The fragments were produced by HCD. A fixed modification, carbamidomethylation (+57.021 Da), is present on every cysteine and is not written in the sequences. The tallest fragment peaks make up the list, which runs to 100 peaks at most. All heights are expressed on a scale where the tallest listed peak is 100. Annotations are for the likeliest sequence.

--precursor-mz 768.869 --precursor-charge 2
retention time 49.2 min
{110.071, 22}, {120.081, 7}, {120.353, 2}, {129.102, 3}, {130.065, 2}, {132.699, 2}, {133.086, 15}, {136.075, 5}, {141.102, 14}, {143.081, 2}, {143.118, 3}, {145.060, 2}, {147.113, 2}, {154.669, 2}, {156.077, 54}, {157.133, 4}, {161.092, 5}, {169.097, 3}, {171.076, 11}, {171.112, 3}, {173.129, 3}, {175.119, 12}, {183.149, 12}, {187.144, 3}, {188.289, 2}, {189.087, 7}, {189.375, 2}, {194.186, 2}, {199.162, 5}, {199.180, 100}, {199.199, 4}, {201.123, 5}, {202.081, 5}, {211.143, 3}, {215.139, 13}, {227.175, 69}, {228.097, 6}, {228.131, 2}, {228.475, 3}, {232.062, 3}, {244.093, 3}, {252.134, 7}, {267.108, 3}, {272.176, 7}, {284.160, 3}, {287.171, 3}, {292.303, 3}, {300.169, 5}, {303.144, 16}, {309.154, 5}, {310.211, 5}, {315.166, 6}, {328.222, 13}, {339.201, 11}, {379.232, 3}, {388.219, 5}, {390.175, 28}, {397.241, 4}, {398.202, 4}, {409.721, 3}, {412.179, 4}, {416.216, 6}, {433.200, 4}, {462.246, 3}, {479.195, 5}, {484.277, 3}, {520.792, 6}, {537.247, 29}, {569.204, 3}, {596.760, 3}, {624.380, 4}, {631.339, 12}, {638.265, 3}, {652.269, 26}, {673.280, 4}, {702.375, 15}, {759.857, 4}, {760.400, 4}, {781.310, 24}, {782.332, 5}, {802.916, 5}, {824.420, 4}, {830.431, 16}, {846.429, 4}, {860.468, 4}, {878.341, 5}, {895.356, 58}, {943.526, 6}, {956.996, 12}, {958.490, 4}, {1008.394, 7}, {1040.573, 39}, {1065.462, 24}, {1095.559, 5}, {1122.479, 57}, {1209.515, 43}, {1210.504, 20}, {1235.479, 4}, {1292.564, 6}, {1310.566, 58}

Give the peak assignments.
a2	199.18
b2	227.18
y7	895.36
y12	1310.57
y10	1122.48
y1	156.08
y11	1209.52
y4	537.25
y3	390.18
y5	652.27
y9	1065.46
y6	781.31
immonium H	110.07
y2	303.14
internal LT	215.14
b3	328.22
internal TS-H2O	171.08
immonium F	120.08
internal TS	189.09
internal SGGL	315.17
y12-H2O	1292.56
b3-H2O	310.21
y7-NH3	878.34
internal SGG	202.08
internal TS-CO	161.09
b4-H2O	397.24
precursor-H2O++	759.86
b7-H2O	624.38
internal NE	244.09
internal LT-CO	187.14
internal GL	171.11
internal GL-CO	143.12
internal SG	145.06

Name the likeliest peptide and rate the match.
{"LLTSGGLNEDFSFH": 0.99}

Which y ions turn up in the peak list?
y1, y2, y3, y4, y5, y6, y7, y9, y10, y11 and y12.

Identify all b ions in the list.
b2 and b3.